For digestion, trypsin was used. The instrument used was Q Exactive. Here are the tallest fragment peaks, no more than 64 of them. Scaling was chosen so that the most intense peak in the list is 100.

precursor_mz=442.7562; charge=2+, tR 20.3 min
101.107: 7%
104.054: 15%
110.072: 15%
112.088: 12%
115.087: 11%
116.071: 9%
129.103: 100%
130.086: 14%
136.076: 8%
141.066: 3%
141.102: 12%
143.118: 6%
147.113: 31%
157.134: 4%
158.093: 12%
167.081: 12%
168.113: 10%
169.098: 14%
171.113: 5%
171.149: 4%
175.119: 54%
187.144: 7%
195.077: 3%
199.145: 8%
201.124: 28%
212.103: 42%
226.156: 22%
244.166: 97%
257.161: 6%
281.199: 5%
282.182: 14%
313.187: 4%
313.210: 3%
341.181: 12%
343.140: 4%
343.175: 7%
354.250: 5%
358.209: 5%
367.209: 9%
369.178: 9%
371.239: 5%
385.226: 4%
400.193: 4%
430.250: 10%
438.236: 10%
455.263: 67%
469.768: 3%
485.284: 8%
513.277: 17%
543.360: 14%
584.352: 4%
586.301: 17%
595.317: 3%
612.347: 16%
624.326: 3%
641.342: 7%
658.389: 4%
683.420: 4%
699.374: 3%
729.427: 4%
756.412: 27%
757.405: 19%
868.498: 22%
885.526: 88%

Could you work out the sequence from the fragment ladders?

Precursor m/z 442.7562, charge 2+, neutral mass 883.498 Da.

The y-ion series, read from the C-terminus, with a start of 19.018 (water plus a proton):
y1 147.113: +128.095 = K
y2 244.166: +97.053 = P
y3 358.209: +114.043 = N
y4 455.263: +97.054 = P
y5 586.301: +131.038 = M
y7 756.412: +170.111 = a gap (could be A + V, or G + L/I, in either order)
Interval from the last y ion to the full peptide (MH+): 128.09 = K

The b-ion series, read from the N-terminus, with a start of 1.007 (one proton):
b(n) 430.250: +429.243 = an unread stretch
b(n) 641.342: +211.092 = a gap (could be N + P, in either order)
Beyond the last b ion, up to the whole peptide (MH+, less water): 225.15 = a gap (could be K + P, in either order)

Partial sequence: K<gap 170.111>MPNPK.

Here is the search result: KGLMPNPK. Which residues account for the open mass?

GL accounts for the 170.111 gap (calc. 170.106).
Total: 883.495 Da calculated, 883.498 Da from the precursor.

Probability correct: 99%
Assigned peaks: [(147.11, "y1"), (244.17, "y2"), (358.21, "y3"), (455.26, "y4"), (586.30, "y5"), (756.41, "y7"), (430.25, "b4"), (641.34, "b6"), (129.10, "y1-H2O"), (130.09, "y1-NH3"), (226.16, "y2-H2O"), (341.18, "y3-NH3"), (438.24, "y4-NH3"), (168.11, "b2-H2O"), (169.10, "b2-NH3"), (281.20, "b3-H2O"), (282.18, "b3-NH3"), (624.33, "b6-NH3"), (101.11, "a1"), (104.05, "imm. M")]
Probable co-eluting peptide: RADGIVVR [z=2] - y1 175.12, b3 343.18, b4 400.19, b5 513.28, y5 543.36, b6 612.35, y6 658.39, y7 729.43